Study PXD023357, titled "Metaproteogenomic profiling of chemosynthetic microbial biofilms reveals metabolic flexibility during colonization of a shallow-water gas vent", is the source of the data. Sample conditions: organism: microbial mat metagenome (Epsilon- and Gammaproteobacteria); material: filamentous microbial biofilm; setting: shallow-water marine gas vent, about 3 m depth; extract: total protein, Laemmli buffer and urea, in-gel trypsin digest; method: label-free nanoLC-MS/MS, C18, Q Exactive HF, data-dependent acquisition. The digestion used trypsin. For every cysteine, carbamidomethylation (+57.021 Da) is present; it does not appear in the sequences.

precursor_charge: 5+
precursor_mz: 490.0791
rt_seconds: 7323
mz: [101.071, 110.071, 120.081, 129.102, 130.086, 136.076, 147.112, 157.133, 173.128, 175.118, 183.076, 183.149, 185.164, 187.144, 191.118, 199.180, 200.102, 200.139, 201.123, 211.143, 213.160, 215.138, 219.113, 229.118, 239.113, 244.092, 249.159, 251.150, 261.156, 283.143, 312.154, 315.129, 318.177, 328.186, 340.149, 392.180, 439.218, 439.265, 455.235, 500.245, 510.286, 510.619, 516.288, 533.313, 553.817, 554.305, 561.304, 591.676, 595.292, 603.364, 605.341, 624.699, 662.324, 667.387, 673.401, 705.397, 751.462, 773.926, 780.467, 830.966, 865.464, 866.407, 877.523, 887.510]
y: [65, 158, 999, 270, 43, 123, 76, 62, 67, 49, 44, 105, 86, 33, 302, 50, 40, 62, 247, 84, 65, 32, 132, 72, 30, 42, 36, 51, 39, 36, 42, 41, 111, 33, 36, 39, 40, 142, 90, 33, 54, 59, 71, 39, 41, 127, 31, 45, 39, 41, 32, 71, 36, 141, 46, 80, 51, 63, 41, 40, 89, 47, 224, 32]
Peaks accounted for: y1 147.11 | y3 261.16 | y4 318.18 | y5 455.24 | y6 554.31 | y7 667.39 | y8 780.47 | y9 877.52 | y9++ 439.27 | y12++ 605.34 | y14++ 705.40 | y15++ 773.93 | y15+++ 516.29 | y17+++ 591.68 | y18+++ 624.70 | b2 219.11 | y1-H2O 129.10 | y1-NH3 130.09 | y14-CH4SO++ 673.40 | b9-H2O++ 510.29 | b10-NH3++ 561.30 | a2 191.12 | TV-CO internal 173.13 | PI-CO internal 183.15 | IV-CO internal 185.16 | AQ internal 200.10 | TV internal 201.12 | PI internal 211.14 | IV internal 213.16 | DI internal 229.12 | HT internal 239.11 | QD internal 244.09 | LH internal 251.15 | AQD internal 315.13 | DIV internal 328.19 | immonium Q 101.07 | immonium H 110.07 | immonium F 120.08
Suggested sequence: FAQDIVLLHTVGM[Oxidation]KPIIVHGGGK (high, 99%)
Mods: oxidation on M13
Monoisotopic mass: 2445.3566 Da
Precursor error: +1.0 ppm
Intensity explained: 78%
Bonds covered: 14 of 22
Residues whose order the peaks leave open: F1-A2, Q3-I5, T10-V11, G12-K14